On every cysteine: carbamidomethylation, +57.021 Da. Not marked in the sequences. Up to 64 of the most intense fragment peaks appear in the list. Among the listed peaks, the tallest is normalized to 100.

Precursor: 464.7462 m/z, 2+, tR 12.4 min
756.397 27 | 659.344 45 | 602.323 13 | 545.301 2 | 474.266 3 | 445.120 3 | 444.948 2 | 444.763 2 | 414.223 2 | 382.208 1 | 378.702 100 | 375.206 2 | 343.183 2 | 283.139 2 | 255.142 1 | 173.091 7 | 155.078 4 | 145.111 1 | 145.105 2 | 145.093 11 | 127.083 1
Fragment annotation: y4 (474.266); y5 (545.301); y6 (602.323); y7 (659.344); y8 (756.397); y8²⁺ (378.702); y9²⁺ (414.223); b2 (173.091); int PG-CO (127.083); int PG (155.078); int APGG (283.139); int PGGAV (382.208)
Best candidate: TAPGGAVREA
Reliability: 99%
Runners-up: n/a
Modifications: none; Backbone bonds with an ion: 6 of 9; Protein match: Uncharacterized HTH-type transcriptional regulator YafC (yafC, P30864); Protein's organism: Escherichia coli; Observed mass: 927.478 Da; Order taken from the database: V7-A10

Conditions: The specimen is from Escherichia coli. The sample was digested using trypsin. The peptide ions were fragmented by HCD; the mass spectrometer was LTQ Orbitrap Elite.